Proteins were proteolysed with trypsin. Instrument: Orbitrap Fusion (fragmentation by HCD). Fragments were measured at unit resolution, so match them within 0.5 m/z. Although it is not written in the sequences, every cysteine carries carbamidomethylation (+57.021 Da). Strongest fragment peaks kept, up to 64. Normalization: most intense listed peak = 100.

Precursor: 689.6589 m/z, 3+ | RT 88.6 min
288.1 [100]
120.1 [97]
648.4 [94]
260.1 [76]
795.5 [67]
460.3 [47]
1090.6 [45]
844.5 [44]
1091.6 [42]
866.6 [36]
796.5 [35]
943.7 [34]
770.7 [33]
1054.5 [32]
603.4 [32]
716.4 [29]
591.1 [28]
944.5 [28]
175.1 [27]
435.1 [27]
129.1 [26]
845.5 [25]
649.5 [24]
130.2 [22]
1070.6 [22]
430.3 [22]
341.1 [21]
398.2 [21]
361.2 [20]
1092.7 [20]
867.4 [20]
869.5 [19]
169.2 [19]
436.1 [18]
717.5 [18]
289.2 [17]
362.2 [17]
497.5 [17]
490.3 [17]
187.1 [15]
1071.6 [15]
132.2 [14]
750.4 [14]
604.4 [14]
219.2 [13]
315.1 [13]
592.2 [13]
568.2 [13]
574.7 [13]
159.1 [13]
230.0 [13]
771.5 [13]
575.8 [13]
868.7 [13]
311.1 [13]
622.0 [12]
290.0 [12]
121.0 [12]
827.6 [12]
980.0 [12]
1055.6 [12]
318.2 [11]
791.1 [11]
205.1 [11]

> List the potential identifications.
* SGGLDPDQVQGFAFGMGIDR (99%)

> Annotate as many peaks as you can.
{"175.1": "y1", "460.3": "y4", "648.4": "y6", "795.5": "y7", "866.6": "y8", "1070.6": "y10", "770.7": "y14++", "315.1": "b4", "430.3": "b5", "869.5": "b9", "1054.5": "b11", "490.3": "b10-H2O++", "120.1": "imm F", "796.5": "y7 isotope", "867.4": "y8 isotope", "1055.6": "b11 isotope", "1071.6": "y10 isotope"}

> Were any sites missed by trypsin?
Zero.